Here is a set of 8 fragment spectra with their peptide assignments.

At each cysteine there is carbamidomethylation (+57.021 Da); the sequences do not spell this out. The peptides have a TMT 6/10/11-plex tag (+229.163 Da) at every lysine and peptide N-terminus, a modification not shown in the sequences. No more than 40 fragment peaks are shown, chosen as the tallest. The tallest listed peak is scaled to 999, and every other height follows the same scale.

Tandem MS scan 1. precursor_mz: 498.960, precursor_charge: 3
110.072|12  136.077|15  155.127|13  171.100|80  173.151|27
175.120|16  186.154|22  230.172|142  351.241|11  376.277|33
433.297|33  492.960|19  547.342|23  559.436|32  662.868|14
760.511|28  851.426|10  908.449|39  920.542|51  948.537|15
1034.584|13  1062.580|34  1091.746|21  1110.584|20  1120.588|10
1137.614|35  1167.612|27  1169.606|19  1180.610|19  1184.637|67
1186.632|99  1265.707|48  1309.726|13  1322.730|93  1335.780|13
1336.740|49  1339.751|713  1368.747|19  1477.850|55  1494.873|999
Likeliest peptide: KGGSCNGK (very likely)
Modifications: only the fixed ones; Theoretical neutral mass: 1493.8593 Da; Share of listed intensity explained: 48%; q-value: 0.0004; Neutral mass: 1493.858 Da
Annotated peaks:
230.17,intact tag
351.24,b3++
376.28,y1
433.30,y2
492.96,parent-H2O+++
547.34,y3
559.44,a1
851.43,y6
908.45,y7
920.54,a5
948.54,b5
1034.58,a6
1062.58,b6
1494.87,parent

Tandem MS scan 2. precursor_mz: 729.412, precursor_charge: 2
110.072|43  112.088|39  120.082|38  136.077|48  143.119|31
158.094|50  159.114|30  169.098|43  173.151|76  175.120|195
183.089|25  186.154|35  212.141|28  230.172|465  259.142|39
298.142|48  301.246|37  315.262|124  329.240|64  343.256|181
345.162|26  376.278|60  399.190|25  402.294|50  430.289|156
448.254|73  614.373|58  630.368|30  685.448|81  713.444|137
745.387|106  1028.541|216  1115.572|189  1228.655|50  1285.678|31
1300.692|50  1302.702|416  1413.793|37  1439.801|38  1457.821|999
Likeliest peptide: LSPSVPAETATR (near certain)
Modifications: only the fixed ones; Theoretical neutral mass: 1456.8088 Da; Share of listed intensity explained: 72%; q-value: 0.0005; Neutral mass: 1456.809 Da
Annotated peaks:
112.09,imm. R-NH3
158.09,y1-NH3
175.12,y1
230.17,intact tag
259.14,y2-NH3
298.14,PAE internal
315.26,a1
343.26,b1
399.19,PAET internal
402.29,a2
430.29,b2
448.25,y4
614.37,b4
685.45,a5
713.44,b5
745.39,y7
1028.54,y10
1115.57,y11
1457.82,parent

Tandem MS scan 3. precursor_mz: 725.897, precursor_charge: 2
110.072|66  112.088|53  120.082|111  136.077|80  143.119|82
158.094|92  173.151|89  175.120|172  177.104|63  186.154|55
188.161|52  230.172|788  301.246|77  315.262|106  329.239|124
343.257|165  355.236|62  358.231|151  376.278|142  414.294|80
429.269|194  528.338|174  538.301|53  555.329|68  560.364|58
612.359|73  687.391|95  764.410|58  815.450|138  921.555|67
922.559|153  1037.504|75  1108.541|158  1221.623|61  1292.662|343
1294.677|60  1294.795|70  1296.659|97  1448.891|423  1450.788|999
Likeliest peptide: LASGEQISFGGR (very likely)
Modifications: only the fixed ones; Theoretical neutral mass: 1449.7779 Da; Share of listed intensity explained: 51%; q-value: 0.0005; Neutral mass: 1449.779 Da
Annotated peaks:
112.09,imm. R-NH3
120.08,imm. F
158.09,y1-NH3
175.12,y1
230.17,intact tag
315.26,a1
343.26,b1
414.29,b2
687.39,b5
764.41,y7
815.45,b6
1037.50,y10
1108.54,y11
1450.79,parent

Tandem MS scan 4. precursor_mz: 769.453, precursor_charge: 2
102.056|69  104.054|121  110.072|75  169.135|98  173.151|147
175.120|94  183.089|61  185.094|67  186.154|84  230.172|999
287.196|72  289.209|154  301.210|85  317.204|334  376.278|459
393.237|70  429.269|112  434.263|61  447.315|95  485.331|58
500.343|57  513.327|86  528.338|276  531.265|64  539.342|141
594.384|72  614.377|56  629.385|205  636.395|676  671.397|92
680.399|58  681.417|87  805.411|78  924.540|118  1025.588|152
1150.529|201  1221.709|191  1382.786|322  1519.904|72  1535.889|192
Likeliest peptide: SPVTGVSSFAK (near certain)
Modifications: only the fixed ones; Theoretical neutral mass: 1536.8917 Da; Share of listed intensity explained: 46%; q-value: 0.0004; Neutral mass: 1536.891 Da
Annotated peaks:
230.17,intact tag
289.21,a1
317.20,b1
376.28,y1
434.26,y6++
447.32,y2
485.33,a3
513.33,b3
594.38,y3
614.38,b4
671.40,b5
681.42,y4
924.54,y7
1025.59,y8
1221.71,y10

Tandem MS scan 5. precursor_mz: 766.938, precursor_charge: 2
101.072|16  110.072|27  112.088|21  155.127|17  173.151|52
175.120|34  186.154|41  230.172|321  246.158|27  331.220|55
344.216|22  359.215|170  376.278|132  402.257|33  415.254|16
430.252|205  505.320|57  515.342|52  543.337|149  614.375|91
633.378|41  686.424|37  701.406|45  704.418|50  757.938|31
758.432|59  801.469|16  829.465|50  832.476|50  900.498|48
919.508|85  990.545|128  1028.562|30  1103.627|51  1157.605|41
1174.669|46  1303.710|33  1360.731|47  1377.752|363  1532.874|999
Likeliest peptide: EAIASGAAQEK (near certain)
Modifications: only the fixed ones; Theoretical neutral mass: 1531.8612 Da; Share of listed intensity explained: 81%; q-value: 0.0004; Neutral mass: 1531.861 Da
Annotated peaks:
101.07,imm. Q
230.17,intact tag
331.22,a1
359.22,b1
376.28,y1
402.26,a2
430.25,b2
505.32,y2
515.34,a3
543.34,b3
614.38,b4
633.38,y3
701.41,b5
704.42,y4
757.94,parent-H2O++
758.43,b6
801.47,a7
829.47,b7
832.48,y6
900.50,b8
919.51,y7
990.55,y8
1028.56,b9
1103.63,y9
1157.61,b10
1174.67,y10
1532.87,parent

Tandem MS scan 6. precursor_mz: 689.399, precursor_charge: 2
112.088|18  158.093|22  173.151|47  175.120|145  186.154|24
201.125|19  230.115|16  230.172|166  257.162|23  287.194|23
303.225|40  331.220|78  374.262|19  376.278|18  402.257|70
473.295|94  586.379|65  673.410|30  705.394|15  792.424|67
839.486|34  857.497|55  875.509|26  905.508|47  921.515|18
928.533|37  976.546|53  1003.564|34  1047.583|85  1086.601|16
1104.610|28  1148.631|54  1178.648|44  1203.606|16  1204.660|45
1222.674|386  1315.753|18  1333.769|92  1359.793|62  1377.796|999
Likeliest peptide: TAAISTTAGTVR (near certain)
Modifications: only the fixed ones; Theoretical neutral mass: 1376.7826 Da; Share of listed intensity explained: 71%; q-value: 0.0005; Neutral mass: 1376.783 Da
Annotated peaks:
112.09,imm. R-NH3
158.09,y1-NH3
175.12,y1
230.12,TAG internal
230.17,intact tag
257.16,y2-NH3
303.23,a1
331.22,b1
374.26,a2
402.26,b2
473.30,b3
586.38,b4
673.41,b5
705.39,y7
792.42,y8
857.50,b7-H2O
875.51,b7
905.51,y9
928.53,b8-H2O
976.55,y10
1003.56,b9
1047.58,y11
1086.60,b10-H2O
1104.61,b10
1377.80,parent

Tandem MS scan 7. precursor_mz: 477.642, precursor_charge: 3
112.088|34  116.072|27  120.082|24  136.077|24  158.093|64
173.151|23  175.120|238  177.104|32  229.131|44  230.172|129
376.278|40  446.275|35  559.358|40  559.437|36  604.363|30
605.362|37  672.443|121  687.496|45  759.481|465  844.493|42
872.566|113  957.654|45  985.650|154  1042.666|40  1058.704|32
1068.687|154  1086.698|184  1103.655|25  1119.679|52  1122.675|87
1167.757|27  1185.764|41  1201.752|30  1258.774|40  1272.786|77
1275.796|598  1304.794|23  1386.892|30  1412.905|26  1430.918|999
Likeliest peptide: KGDILTVAR (near certain)
Modifications: only the fixed ones; Theoretical neutral mass: 1429.9022 Da; Share of listed intensity explained: 70%; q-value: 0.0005; Neutral mass: 1429.904 Da
Annotated peaks:
112.09,imm. R-NH3
158.09,y1-NH3
175.12,y1
229.13,y2-NH3
230.17,intact tag
446.28,y4
559.36,y5
559.44,a1
672.44,y6
759.48,b3
844.49,y8
872.57,b4
957.65,a5
985.65,b5
1058.70,a6
1068.69,b6-H2O
1086.70,b6
1167.76,b7-H2O
1185.76,b7
1430.92,parent

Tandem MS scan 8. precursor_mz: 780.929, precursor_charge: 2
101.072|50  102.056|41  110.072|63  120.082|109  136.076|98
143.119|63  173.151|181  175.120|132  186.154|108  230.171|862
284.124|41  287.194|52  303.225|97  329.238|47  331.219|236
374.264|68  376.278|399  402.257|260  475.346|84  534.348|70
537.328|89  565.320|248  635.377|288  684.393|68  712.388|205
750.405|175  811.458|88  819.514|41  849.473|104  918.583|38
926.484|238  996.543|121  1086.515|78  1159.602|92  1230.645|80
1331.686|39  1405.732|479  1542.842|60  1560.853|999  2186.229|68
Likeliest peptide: TAYFVDCVK (near certain)
Modifications: only the fixed ones; Theoretical neutral mass: 1559.8423 Da; Share of listed intensity explained: 76%; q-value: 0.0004; Neutral mass: 1559.843 Da
Annotated peaks:
120.08,imm. F
136.08,imm. Y
230.17,intact tag
303.23,a1
331.22,b1
374.26,a2
376.28,y1
402.26,b2
475.35,y2
537.33,a3
565.32,b3
635.38,y3
684.39,a4
712.39,b4
750.41,y4
811.46,b5
849.47,y5
926.48,b6
996.54,y6
1086.52,b7
1159.60,y7
1230.65,y8
1560.85,parent

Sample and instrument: Species sampled: Cupriavidus necator H16. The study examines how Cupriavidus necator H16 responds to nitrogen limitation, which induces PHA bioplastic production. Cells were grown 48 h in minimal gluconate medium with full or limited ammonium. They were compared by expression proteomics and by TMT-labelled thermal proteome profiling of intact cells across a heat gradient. The digest was prepared with trypsin. Acquisition was done on Q Exactive. Where isotope peaks gave a fragment's charge, it was converted to its singly charged m/z.